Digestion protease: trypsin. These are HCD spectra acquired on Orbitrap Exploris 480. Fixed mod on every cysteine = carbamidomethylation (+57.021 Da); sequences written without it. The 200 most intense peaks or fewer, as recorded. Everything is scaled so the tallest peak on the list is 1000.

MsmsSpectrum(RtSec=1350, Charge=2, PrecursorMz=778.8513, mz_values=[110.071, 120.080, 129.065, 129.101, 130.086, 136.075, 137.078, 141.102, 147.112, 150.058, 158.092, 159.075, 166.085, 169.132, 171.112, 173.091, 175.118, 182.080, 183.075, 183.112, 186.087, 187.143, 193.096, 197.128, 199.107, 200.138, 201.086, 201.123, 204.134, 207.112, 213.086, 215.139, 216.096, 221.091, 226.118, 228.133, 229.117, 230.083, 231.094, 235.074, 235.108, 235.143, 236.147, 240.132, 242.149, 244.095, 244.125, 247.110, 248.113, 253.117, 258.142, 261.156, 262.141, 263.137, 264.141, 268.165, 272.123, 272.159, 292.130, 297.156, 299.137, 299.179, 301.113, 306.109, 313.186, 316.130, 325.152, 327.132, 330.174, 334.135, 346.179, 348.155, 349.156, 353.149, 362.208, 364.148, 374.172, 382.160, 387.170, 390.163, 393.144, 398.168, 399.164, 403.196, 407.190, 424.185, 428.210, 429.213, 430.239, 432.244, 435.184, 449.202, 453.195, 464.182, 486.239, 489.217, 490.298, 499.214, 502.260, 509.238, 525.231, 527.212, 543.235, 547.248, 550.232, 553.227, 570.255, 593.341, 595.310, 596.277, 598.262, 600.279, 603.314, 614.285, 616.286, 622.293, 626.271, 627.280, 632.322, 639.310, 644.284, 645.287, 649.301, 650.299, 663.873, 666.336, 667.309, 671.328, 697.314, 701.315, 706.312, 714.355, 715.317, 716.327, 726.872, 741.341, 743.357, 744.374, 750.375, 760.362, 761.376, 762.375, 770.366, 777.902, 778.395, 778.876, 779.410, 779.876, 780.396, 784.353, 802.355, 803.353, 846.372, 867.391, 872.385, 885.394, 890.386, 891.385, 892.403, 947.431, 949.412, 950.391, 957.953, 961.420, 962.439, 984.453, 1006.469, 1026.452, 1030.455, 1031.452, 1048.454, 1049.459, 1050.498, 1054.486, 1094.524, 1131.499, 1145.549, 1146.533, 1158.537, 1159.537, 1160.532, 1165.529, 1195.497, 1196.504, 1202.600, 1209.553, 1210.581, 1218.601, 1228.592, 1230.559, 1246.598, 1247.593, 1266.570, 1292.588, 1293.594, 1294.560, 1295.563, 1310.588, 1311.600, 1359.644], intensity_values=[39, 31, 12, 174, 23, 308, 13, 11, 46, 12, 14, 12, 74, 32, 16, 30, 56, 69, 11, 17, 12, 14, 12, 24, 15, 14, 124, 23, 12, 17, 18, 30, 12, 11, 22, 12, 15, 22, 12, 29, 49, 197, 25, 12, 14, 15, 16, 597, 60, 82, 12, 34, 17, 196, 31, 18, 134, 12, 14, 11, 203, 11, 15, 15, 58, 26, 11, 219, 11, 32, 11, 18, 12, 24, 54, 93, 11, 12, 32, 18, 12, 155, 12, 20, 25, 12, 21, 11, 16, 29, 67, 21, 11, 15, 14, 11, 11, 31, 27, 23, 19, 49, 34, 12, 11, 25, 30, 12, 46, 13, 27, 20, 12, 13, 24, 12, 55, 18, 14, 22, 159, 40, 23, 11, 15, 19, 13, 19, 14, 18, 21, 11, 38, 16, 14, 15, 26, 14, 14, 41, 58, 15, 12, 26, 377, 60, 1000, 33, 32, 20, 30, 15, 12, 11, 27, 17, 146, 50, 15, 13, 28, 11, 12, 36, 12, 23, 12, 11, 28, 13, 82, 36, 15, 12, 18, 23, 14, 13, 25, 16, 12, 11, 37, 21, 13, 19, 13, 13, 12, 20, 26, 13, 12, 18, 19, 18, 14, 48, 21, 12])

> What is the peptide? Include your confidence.
YVVM[+15.9949]SAPSKDDTPM, probability 0.99

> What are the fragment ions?
y1+: 150.06
y2+: 247.11
y3+: 348.16
y6+: 706.31
y8+: 890.39
y9+: 961.42
y10+: 1048.45
y11+: 1195.50
y11++: 598.26
y12+: 1294.56
y13++: 697.31
b2+: 263.14
b3+: 362.21
b4+: 509.24
b5+: 596.28
b6+: 667.31
b10+: 1094.52
b11+: 1209.55
b12+: 1310.59
y8-H2O+: 872.39
y10-H2O+: 1030.46
y11-CH4SO+: 1131.50
y12-CH4SO+: 1230.56
b6-CH4SO+: 603.31
b6-H2O+: 649.30
b11-CH4SO+: 1145.55
b12-CH4SO+: 1246.60
b12-H2O+: 1292.59
a2+: 235.14
a6+: 639.31
internal-M[+15.9949]SA: 306.11
internal-PSK: 313.19
internal-VVM[+15.9949]: 346.18
internal-PSKD: 428.21
internal-PSKDD: 543.24
internal-PSKDDT: 644.28
immonium Y: 136.08
immonium Y M+1: 137.08
a2+ M+1: 236.15
y2+ M+1: 248.11
b2+ M+1: 264.14
internal-PSKD M+1: 429.21
internal-PSKDDT M+1: 645.29
b6-H2O+ M+1: 650.30
y8+ M+1: 891.39
y10-H2O+ M+1: 1031.45
y10+ M+1: 1049.46
y11+ M+1: 1196.50
b12-CH4SO+ M+1: 1247.59
b12-H2O+ M+1: 1293.59
y12+ M+1: 1295.56
b12+ M+1: 1311.60

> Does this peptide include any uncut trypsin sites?
1 in total, after K9.

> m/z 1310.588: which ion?
The signal at m/z 1310.588 corresponds to b12+, namely the first 12 residues (YVVMSAPSKDDT), charge 1+.

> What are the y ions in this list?
y1, y2, y3, y6, y8, y9, y10, y11, y12 and y13.